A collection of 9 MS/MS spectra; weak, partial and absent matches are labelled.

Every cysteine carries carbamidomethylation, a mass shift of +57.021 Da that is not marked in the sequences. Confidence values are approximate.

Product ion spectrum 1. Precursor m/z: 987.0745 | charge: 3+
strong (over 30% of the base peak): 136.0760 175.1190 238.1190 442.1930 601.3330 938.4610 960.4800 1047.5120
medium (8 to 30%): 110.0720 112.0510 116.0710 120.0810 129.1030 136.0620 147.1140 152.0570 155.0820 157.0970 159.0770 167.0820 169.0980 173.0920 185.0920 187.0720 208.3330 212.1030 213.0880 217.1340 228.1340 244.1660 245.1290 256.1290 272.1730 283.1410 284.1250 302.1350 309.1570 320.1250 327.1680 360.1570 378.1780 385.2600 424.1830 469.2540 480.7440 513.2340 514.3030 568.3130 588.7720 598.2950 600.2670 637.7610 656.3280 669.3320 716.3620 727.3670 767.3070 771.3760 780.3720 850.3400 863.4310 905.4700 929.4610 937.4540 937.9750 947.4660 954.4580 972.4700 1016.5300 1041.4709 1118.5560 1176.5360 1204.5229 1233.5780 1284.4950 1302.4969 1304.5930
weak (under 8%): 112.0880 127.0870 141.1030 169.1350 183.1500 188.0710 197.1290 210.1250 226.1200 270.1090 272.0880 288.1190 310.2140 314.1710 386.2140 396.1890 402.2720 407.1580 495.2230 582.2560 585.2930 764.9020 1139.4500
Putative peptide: RTQT[+79.9663]EATSDS[+79.9663]YPGTADASPFDSPLER, 0.30; else RTQT[+79.9663]EAT[+79.9663]SDSYPGTADASPFDSPLER, 0.30; else RTQT[+79.9663]EATS[+79.9663]DSYPGTADASPFDSPLER, 0.25
The site of the modification is ambiguous.
Identified fragments, taking the likeliest candidate:
175.12 y1 +R
514.30 y4 +PLE
601.33 y5 +S
716.36 y6 +D
863.43 y7 +F
960.48 y8 +P
480.74 y8²⁺
1047.51 y9 +S
1118.56 y10 +A
1233.58 y11 +D
1304.59 y12 +A
780.37 y15²⁺ +PGT
386.21 b3 +RTQ
767.31 b6 +T[+79.9663]EA
771.38 y15-H2O²⁺
469.25 b4-H3PO4
598.30 b5-H3PO4
669.33 b6-H3PO4
850.34 b7-H2O
1139.45 b10-H3PO4
1302.50 b11-H3PO4
238.12 internal-PGT-H2O
256.13 internal-PGT
270.11 internal-TAD-H2O
284.13 internal-EAT-H2O
288.12 internal-TAD
302.14 internal-EAT
327.17 internal-PGTA
360.16 internal-PFD
442.19 internal-PGTAD
513.23 internal-PGTADA
112.09 R-NH3 immonium
120.08 F immonium
136.08 Y immonium

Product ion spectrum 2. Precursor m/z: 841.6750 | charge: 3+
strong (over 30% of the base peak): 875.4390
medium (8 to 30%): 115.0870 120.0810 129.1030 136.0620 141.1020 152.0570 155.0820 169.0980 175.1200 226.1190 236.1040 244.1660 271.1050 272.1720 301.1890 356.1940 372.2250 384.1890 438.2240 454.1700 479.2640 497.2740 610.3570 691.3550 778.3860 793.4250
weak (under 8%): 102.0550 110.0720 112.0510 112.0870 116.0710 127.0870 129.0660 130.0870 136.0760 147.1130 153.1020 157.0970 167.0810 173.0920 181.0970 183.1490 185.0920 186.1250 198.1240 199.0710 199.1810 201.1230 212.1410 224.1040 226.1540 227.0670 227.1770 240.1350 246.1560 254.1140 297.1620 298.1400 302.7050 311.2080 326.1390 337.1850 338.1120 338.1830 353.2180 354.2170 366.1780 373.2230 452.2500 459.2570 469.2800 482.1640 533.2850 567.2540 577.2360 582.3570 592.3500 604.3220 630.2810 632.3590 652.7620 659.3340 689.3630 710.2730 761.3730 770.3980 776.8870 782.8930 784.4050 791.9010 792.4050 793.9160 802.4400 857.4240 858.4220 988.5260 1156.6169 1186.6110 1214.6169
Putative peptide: S[+79.9663]SSKEES[+79.9663]ENGDGPALPSSATWAR, 0.35; else SS[+79.9663]SKEES[+79.9663]ENGDGPALPSSATWAR, 0.20; else SSS[+79.9663]KEES[+79.9663]ENGDGPALPSSATWAR, 0.20; else S[+79.9663]S[+79.9663]SKEESENGDGPALPSSATWAR, 0.05
The site of the modification is ambiguous.
Identified fragments, taking the likeliest candidate:
175.12 y1 +R
246.16 y2 +A
533.29 y4 +TW
604.32 y5 +A
691.36 y6 +S
778.39 y7 +S
875.44 y8 +P
438.22 y8²⁺
988.53 y9 +L
1156.62 y11 +PA
857.42 y8-H2O
858.42 y8-NH3
630.28 b6-H3PO4
226.12 internal-GPA
102.06 E immonium
112.09 R-NH3 immonium

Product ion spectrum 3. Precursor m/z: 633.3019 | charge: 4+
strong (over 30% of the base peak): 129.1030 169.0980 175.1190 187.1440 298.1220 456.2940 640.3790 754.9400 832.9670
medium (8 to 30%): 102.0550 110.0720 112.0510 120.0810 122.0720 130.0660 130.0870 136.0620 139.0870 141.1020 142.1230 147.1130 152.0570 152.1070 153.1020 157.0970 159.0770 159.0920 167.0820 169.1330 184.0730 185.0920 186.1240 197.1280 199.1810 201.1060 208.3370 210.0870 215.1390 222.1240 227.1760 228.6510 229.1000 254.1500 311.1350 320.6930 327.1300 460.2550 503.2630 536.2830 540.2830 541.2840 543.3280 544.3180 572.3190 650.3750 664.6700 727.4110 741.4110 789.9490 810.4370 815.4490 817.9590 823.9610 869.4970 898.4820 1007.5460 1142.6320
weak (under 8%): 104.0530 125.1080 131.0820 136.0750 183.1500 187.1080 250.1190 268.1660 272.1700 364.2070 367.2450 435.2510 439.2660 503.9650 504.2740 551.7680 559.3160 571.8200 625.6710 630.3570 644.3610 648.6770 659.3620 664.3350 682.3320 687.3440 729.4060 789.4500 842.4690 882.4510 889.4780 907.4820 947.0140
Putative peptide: LTGTS[+79.9663]PMSS[+79.9663]PIRPGYGKPSPLAR, 0.90; else LTGT[+79.9663]SPMSS[+79.9663]PIRPGYGKPSPLAR, 0.05
The site of the modification is ambiguous.
Identified fragments, taking the likeliest candidate:
175.12 y1 +R
456.29 y4 +PLA
228.65 y4²⁺
543.33 y5 +S
272.17 y5²⁺
640.38 y6 +P
320.69 y6²⁺
1142.63 y11
571.82 y11²⁺
754.94 y14²⁺ +PIR
664.34 y18³⁺
215.14 b2 +LT
439.27 y4-NH3
789.45 y15-H3PO4²⁺
832.97 y16-H3PO4²⁺
898.48 y17-H3PO4²⁺
947.01 y18-H3PO4²⁺
197.13 b2-H2O
254.15 b3-H2O
187.14 a2
367.25 internal-PIR
503.26 internal-PGYGK
104.05 M immonium
136.08 Y immonium
572.32 y11²⁺ 13C
664.67 y18³⁺ 13C
789.95 y15-H3PO4²⁺ 13C

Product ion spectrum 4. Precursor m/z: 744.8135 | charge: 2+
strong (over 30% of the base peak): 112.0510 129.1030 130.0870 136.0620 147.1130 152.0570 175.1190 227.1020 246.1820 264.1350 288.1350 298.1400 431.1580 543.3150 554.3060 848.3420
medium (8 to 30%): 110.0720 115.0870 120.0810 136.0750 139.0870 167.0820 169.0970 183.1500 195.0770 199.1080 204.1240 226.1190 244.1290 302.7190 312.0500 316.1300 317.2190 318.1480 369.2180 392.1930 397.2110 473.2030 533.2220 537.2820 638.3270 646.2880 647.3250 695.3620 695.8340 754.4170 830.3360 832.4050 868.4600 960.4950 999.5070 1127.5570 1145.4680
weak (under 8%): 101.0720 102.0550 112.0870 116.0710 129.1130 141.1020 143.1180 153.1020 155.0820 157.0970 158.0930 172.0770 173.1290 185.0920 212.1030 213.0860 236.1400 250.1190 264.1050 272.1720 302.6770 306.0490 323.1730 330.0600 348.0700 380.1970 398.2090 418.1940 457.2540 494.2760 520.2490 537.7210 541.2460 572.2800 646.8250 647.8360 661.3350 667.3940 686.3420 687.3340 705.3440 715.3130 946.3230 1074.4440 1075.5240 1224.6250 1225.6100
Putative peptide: [+42.0106]-GS[+79.9663]FDKSSDPEAVK, 0.99
Identified fragments:
147.11 y1 +K
246.18 y2 +V
317.22 y3 +A
543.32 y5 +PE
832.41 y8 +SSD
960.50 y9 +K
1075.52 y10 +D
946.32 b8
129.10 y1-H2O
130.09 y1-NH3
316.13 b3-H3PO4
431.16 b4-H3PO4
646.29 b6-H3PO4
848.34 b8-H3PO4
473.20 b9-H3PO4²⁺
1074.44 b10-H3PO4
537.72 b10-H3PO4²⁺
1145.47 b11-H3PO4
695.83 p-H3PO4²⁺
298.14 internal-PEA
397.21 internal-PEAV
418.19 internal-DKSS
102.06 E immonium
120.08 F immonium

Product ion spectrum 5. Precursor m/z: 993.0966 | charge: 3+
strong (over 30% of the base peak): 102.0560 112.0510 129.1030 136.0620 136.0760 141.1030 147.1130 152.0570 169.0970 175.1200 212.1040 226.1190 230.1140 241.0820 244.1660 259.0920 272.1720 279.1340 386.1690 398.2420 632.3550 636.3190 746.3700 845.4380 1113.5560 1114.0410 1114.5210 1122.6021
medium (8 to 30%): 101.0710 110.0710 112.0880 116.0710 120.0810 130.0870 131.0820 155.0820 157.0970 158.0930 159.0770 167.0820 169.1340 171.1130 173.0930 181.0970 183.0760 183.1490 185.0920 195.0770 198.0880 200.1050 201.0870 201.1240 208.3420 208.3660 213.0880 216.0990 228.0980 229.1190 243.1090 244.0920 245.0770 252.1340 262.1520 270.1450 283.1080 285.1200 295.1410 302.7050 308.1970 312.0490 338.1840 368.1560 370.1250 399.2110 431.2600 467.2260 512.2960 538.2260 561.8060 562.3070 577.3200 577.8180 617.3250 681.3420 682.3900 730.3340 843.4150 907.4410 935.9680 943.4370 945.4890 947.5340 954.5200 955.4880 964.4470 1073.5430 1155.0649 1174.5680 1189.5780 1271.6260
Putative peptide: SAS[+79.9663]GTST[+79.9663]PNSGSSRPATPPLGPVEDEYR, 0.40; else SASGTS[+79.9663]T[+79.9663]PNSGSSRPATPPLGPVEDEYR, 0.20; else SASGT[+79.9663]ST[+79.9663]PNSGSSRPATPPLGPVEDEYR, 0.15
The site of the modification is ambiguous.
Identified fragments, taking the likeliest candidate:
175.12 y1 +R
338.18 y2 +Y
467.23 y3 +E
964.45 y8
1174.57 y10 +PL
1271.63 y11 +P
636.32 y11²⁺
935.97 y17²⁺
1113.56 y21²⁺
159.08 b2 +SA
158.09 y1-NH3
955.49 y18-H2O²⁺
1155.06 y22-H3PO4²⁺
228.10 b3-H3PO4
285.12 b4-H3PO4
386.17 b5-H3PO4
131.08 a2
252.13 internal-PAT-H2O
270.15 internal-PAT
308.20 internal-PPL
102.06 E immonium
112.09 R-NH3 immonium
136.08 Y immonium

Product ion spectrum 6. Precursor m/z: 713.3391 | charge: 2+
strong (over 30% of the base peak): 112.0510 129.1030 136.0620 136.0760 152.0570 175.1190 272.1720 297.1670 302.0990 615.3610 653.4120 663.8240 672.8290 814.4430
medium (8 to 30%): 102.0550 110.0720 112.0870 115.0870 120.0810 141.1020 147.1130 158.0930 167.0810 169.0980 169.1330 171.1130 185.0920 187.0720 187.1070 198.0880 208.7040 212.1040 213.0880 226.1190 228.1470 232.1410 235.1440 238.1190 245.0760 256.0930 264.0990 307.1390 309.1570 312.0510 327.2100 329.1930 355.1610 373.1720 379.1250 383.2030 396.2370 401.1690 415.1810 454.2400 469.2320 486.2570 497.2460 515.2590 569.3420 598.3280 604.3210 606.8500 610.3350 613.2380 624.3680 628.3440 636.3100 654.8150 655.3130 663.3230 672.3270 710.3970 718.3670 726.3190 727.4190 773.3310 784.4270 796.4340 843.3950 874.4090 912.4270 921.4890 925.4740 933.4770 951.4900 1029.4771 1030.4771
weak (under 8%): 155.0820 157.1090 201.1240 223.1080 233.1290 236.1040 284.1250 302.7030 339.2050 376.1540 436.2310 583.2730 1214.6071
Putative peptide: IGEDVSVISSS[+79.9663]PR, 0.75; else IGEDVSVISS[+79.9663]SPR, 0.05; else IGEDVSVIS[+79.9663]SSPR, 0.05
The site of the modification is ambiguous.
Identified fragments, taking the likeliest candidate:
175.12 y1 +R
272.17 y2 +P
613.24 y5 +SSS[+79.9663]
726.32 y6 +I
912.43 y8 +SV
171.11 b2 +IG
415.18 b4 +ED
157.11 y1-H2O
158.09 y1-NH3
515.26 y5-H3PO4
628.34 y6-H3PO4
814.44 y8-H3PO4
497.25 y9-H2O²⁺
1214.61 y12-H3PO4
583.27 b6-H2O
302.10 internal-GED
401.17 internal-GEDV
102.06 E immonium
112.09 R-NH3 immonium

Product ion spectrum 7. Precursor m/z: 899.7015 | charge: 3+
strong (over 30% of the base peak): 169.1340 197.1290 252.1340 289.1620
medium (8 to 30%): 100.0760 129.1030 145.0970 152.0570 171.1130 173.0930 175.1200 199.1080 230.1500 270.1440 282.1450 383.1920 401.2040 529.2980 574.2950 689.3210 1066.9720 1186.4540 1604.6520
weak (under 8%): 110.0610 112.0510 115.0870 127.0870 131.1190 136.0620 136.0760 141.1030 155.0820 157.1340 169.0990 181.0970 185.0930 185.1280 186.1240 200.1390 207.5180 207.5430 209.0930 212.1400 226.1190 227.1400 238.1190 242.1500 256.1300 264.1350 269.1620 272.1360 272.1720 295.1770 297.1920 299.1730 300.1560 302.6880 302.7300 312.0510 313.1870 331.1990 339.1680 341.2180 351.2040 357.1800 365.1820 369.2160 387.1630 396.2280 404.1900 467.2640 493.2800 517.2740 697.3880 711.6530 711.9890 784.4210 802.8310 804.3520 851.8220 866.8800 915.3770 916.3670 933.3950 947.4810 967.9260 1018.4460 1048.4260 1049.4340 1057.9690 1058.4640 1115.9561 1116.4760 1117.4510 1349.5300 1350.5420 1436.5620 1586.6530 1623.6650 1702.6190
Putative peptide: ATPVPTTTKPAS[+79.9663]YSS[+79.9663]DEDDGIDNR, 0.25; else ATPVPTTTKPAS[+79.9663]YS[+79.9663]SDEDDGIDNR, 0.25; else ATPVPTTTKPASYS[+79.9663]S[+79.9663]DEDDGIDNR, 0.20; else ATPVPTTTKPASY[+79.9663]S[+79.9663]SDEDDGIDNR, 0.10
The site of the modification is ambiguous.
Identified fragments, taking the likeliest candidate:
175.12 y1 +R
289.16 y2 +N
404.19 y3 +D
517.27 y4 +I
574.30 y5 +G
689.32 y6 +D
804.35 y7 +D
933.40 y8 +E
1048.43 y9 +D
173.09 b2 +AT
270.14 b3 +P
369.22 b4 +V
272.14 y2-NH3
387.16 y3-NH3
915.38 y8-H2O
916.37 y8-NH3
1117.45 y10-H3PO4
1702.62 y15-H3PO4
851.82 y15-H3PO4²⁺
1115.96 y20-H3PO4²⁺
155.08 b2-H2O
252.13 b3-H2O
351.20 b4-H2O
145.10 a2
242.15 a3
341.22 a4
282.15 internal-PTT-H2O
297.19 internal-KPA
300.16 internal-PTT
313.19 internal-TTK-H2O
331.20 internal-TTK
401.20 internal-PTTT
529.30 internal-PTTTK
136.08 Y immonium

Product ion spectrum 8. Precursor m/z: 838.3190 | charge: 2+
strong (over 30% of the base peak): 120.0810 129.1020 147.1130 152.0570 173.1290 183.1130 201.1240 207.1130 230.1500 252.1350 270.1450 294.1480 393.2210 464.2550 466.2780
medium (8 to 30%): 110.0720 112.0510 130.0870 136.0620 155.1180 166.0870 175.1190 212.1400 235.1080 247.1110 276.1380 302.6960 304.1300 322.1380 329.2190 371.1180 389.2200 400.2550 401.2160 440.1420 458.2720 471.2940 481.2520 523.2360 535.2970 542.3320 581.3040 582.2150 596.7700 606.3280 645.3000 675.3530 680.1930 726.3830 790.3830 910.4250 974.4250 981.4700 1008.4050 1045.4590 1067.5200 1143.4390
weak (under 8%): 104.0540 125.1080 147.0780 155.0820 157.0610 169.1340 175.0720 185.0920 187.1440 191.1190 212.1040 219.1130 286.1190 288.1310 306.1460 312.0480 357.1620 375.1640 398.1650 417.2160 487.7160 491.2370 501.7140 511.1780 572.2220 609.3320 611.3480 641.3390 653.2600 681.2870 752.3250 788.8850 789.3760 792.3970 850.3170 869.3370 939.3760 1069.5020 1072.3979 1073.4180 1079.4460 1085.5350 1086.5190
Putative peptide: LSSFAS[+79.9663]DDS[+79.9663]AAAVM[+15.9949]K, 0.99
Identified fragments:
147.11 y1 +K
294.15 y2 +M[+15.9949]
393.22 y3 +V
464.26 y4 +A
535.30 y5 +A
606.33 y6 +A
201.12 b2 +LS
129.10 y1-H2O
130.09 y1-NH3
230.15 y2-CH4SO
276.14 y2-H2O
329.22 y3-CH4SO
400.26 y4-CH4SO
471.29 y5-CH4SO
542.33 y6-CH4SO
675.35 y7-H3PO4
790.38 y8-H3PO4
1072.40 y10-H3PO4
1143.44 y11-H3PO4
572.22 y11-H3PO4²⁺
183.11 b2-H2O
270.15 b3-H2O
417.22 b4-H2O
173.13 a2
304.13 internal-SSF-H2O
306.15 internal-SFA
322.14 internal-SSF
104.05 M immonium
120.08 F immonium

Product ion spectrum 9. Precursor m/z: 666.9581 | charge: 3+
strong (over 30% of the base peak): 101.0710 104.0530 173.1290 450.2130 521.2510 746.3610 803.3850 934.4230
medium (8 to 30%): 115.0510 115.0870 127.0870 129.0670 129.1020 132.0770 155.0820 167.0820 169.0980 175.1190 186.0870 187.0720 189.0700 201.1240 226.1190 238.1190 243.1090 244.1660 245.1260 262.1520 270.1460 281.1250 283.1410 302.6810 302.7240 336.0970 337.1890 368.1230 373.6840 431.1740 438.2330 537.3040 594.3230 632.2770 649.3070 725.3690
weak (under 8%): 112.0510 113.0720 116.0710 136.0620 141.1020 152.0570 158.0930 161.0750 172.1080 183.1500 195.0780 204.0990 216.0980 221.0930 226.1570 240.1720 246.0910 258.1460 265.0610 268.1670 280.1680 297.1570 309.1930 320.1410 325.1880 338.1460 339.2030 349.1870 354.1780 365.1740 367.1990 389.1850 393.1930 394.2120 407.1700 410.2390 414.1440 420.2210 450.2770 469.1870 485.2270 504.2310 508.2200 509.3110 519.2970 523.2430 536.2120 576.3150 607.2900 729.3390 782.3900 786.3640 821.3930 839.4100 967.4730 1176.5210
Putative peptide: SIS[+79.9663]PAVGMGGQMGPQAGMSR, 0.95
Identified fragments:
175.12 y1 +R
262.15 y2 +S
393.19 y3 +M
450.21 y4 +G
521.25 y5 +A
649.31 y6 +Q
746.36 y7 +P
373.68 y7²⁺
803.39 y8 +G
934.42 y9 +M
1176.52 y12 +GGQ
201.12 b2 +SI
368.12 b3 +S[+79.9663]
536.21 b5 +PA
158.09 y1-NH3
245.13 y2-NH3
632.28 y6-NH3
729.34 y7-NH3
365.17 y7-NH3²⁺
786.36 y8-NH3
270.15 b3-H3PO4
367.20 b4-H3PO4
438.23 b5-H3PO4
537.30 b6-H3PO4
594.32 b7-H3PO4
725.37 b8-H3PO4
782.39 b9-H3PO4
839.41 b10-H3PO4
967.47 b11-H3PO4
173.13 a2
508.22 a5
115.05 internal-GG
127.09 internal-GP-CO
129.07 internal-AG
141.10 internal-PA-CO
155.08 internal-GP
161.08 internal-GM-CO
169.10 internal-PA
186.09 internal-GQ
189.07 internal-GM
226.12 internal-PQ
243.11 internal-GGQ
246.09 internal-GMG
265.06 internal-S[+79.9663]P
268.17 internal-PAV
283.14 internal-GPQ
297.16 internal-PQA
325.19 internal-PAVG
336.10 internal-S[+79.9663]PA
354.18 internal-GPQA
101.07 Q immonium
104.05 M immonium

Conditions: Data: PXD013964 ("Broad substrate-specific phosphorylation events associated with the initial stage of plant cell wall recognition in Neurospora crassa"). The sample was sourced from Neurospora crassa. Proteins were subjected to digestion with trypsin. Source instrument: Q Exactive.